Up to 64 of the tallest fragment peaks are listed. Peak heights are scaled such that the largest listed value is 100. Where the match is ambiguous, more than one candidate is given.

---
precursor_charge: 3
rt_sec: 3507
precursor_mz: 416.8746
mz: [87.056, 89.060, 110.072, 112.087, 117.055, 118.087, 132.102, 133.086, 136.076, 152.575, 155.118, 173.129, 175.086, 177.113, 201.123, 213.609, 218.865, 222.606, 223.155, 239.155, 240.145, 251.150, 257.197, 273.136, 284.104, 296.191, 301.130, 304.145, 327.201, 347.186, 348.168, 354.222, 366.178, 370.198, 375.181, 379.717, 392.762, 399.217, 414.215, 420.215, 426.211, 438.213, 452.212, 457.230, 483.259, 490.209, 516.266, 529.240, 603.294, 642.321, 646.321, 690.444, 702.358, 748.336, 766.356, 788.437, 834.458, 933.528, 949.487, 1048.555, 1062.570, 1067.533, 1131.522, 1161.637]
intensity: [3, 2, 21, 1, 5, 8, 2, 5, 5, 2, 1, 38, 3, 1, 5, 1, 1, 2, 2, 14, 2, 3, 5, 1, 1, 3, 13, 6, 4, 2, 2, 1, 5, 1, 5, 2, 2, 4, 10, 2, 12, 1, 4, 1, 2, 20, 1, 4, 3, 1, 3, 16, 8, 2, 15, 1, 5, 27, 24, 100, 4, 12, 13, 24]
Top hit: RM[Oxidation]ADIYHIDV
Certainty: secure
PTMs: oxidation on M2
Error: +4.1 ppm
Bonds covered: 7 of 9
Organism: Homo sapiens
Order not shown by the fragments: R1-M2, I8-D9
Identified fragments:
118.09	y1
483.26	y4
646.32	y5
304.15	b2
152.58	b2++
375.18	b3
490.21	b4
603.29	b5
766.36	b6
452.21	b7++
1131.52	b9
240.15	b2-CH4SO
426.21	b4-CH4SO
702.36	b6-CH4SO
1067.53	b9-CH4SO
347.19	a3
366.18	internal-HID
414.22	internal-IYH
529.24	internal-DIYH
110.07	H immonium
112.09	R-NH3 immonium
136.08	Y immonium

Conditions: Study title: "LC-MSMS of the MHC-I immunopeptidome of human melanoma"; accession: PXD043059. This one is from Homo sapiens. Recorded for this sample: extract: MHC class I immunoprecipitated peptides. Protease digestion: not performed. Run on orbitrap.